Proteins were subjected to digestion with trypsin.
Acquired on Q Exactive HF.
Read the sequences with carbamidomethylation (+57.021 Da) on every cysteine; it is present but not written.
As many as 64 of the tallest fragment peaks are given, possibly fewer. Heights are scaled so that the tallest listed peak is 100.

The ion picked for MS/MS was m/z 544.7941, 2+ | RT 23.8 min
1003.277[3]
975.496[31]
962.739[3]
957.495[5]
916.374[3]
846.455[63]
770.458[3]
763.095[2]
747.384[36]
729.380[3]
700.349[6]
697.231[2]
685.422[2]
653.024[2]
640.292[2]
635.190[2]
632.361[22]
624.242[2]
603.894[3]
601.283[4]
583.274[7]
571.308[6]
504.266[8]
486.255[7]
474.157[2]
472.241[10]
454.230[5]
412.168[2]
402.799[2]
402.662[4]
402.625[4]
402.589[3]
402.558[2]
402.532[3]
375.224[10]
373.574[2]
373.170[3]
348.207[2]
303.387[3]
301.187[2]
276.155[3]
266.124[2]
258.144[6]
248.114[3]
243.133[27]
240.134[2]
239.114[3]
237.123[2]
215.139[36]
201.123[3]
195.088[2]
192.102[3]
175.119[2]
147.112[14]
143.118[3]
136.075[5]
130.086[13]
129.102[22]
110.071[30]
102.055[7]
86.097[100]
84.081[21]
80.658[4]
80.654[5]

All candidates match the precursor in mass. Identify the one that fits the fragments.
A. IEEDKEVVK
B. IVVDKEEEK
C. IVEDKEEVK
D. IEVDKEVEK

(D)
How many b and y ions match? 4 for A, 3 for B, 6 for C and 9 for D.

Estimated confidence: 99%
Peak annotations: y1 147.112, y2 276.155, y3 375.224, y4 504.266, y5 632.361, y6 747.384, y7 846.455, y8 975.496, b2 243.133, y1-H2O 129.102, y1-NH3 130.086, y2-H2O 258.144, y4-H2O 486.255, y6-H2O 729.380, y8-H2O 957.495, a2 215.139, internal DKE 373.170, internal EVDK 472.241, immonium K-NH3 84.081, immonium L/I 86.097, immonium E 102.055